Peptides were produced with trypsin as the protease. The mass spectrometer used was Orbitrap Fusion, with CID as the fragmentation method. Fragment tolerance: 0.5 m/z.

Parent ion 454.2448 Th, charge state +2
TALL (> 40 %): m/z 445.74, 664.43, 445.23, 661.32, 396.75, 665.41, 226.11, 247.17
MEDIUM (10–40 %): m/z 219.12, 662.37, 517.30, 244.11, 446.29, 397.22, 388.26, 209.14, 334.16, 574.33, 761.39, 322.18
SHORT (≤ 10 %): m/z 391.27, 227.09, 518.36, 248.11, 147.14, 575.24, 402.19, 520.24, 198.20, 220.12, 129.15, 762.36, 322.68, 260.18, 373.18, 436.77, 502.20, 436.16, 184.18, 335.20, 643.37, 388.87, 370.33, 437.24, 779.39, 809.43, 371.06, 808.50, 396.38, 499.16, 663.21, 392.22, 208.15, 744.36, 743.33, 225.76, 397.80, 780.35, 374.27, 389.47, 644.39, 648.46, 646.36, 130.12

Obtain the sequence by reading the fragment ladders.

Converting the precursor at m/z 454.2448 (2+) to neutral mass gives 906.475 Da.

The y-ion series, read from the C-terminus, with a start of 19.018 (water plus a proton):
y1 147.14: +128.12 = K/Q
y2 260.18: +113.04 = L/I
y3 388.26: +128.08 = K/Q
y4 517.30: +129.04 = E
y5 664.43: +147.13 = F
Difference between MH+ and the last y ion: 243.05 = a gap that could be D + K/Q, or E + N, or G + W, or R + S

The b series is read from the N-terminus and starts from a proton (1.007):
b2 244.11: +243.10 = a gap that could be D + K/Q, or E + N, or G + W, or R + S
b3 391.27: +147.16 = F
b4 520.24: +128.97 = E
b6 761.39: +241.15 = a gap that could be K/Q + L/I
Last b -> MH+ - H2O (whole peptide): 128.08 = K/Q

What the steps support is [gap 243.10]FE(K/Q)L(K/Q); they leave the rest open. Each L may be isoleucine.

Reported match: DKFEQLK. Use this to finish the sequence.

243.10: DK, 243.122 by calculation
The whole peptide comes to 906.481 Da, against 906.475 measured.

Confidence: 99%
Annotated peaks:
129.15,y1-H2O
147.14,y1
226.11,b2-H2O
244.11,b2
260.18,y2
370.33,y3-H2O
373.18,b3-H2O
388.26,y3
391.27,b3
392.22,b3 iso1
396.75,y6(2+)
445.74,p-H2O(2+)
502.20,b4-H2O
517.30,y4
518.36,y4 iso1
520.24,b4
646.36,y5-H2O
664.43,y5
665.41,y5 iso1
744.36,b6-NH3
761.39,b6
762.36,b6 iso1